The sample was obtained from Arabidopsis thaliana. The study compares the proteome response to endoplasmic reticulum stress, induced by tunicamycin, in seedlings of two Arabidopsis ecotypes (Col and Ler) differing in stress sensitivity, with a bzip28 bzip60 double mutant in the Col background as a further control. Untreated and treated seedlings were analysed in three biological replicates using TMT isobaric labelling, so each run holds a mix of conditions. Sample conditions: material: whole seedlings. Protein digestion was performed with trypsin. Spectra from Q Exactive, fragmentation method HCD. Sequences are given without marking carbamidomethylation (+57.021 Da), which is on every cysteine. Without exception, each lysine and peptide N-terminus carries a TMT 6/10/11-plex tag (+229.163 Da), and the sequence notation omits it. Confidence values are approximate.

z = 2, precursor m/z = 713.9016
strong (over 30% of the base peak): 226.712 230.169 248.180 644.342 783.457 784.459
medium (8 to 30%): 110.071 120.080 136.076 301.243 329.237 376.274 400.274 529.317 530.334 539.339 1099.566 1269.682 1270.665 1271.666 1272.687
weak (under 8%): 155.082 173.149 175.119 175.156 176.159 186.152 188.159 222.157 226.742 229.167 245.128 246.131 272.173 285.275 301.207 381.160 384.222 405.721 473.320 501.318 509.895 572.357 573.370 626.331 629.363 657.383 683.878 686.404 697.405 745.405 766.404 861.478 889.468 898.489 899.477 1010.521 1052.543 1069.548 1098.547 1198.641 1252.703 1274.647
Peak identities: 230.169: tag ion, 644.342: b4, 783.457: y4, 376.274: y1, 329.237: b1, 301.243: a1, 539.339: y2, 120.080: immonium F, 529.317: b3, 400.274: b2, 136.076: immonium Y, 686.404: y3, 898.489: y5, 626.331: b4-H2O, 501.318: a3
Rank 1: VAEDPFYK (confidence 0.99)
Matched intensity: 48%
Cleavages seen: 7 of 7
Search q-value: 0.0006
Precursor neutral mass: 1425.789 Da
Order not fixed by the main ion series: none